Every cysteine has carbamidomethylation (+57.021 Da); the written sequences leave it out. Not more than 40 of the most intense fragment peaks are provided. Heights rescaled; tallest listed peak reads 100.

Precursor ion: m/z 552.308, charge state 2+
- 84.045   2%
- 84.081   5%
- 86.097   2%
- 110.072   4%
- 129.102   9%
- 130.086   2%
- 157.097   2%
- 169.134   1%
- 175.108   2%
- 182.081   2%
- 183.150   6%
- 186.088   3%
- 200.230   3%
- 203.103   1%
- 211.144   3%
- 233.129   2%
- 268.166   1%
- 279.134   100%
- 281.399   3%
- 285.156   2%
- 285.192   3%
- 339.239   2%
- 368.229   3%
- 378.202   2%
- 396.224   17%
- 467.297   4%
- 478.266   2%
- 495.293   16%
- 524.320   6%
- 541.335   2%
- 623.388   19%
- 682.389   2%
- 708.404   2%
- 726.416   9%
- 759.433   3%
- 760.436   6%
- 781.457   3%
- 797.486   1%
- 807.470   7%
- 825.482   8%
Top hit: TTKPIGQVPY
Estimated probability: 0.99
PTMs: none
Theoretical neutral mass: 1102.6023 Da
Intensity explained: 72%
Bonds covered: 5 of 9
Protein: Cytochrome bd ubiquinol oxidase subunit 1 (cydA, A0A0B7GTI3)
Order taken from the database: K3-I5, G6-Q7
Peak identities: y1 182.081, y2 279.134, y3 378.202, b2 203.103, b5 541.335, b7 726.416, b8 825.482, b7-H2O 708.404, b8-H2O 807.470, a2 175.108, a8 797.486, PI-CO internal 183.150, GQ internal 186.088, PI internal 211.144, PIG internal 268.166, GQV internal 285.156, KPI internal 339.239, PIGQ internal 396.224, PIGQV internal 495.293, immonium Q-NH3 84.045, immonium K-NH3 84.081, immonium L/I 86.097

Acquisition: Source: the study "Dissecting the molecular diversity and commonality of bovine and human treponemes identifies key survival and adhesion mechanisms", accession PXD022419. Conditions of this sample: organism: Treponema phagedenis; material: cell pellet. The protease here was trypsin. Note that the instrument was Q Exactive.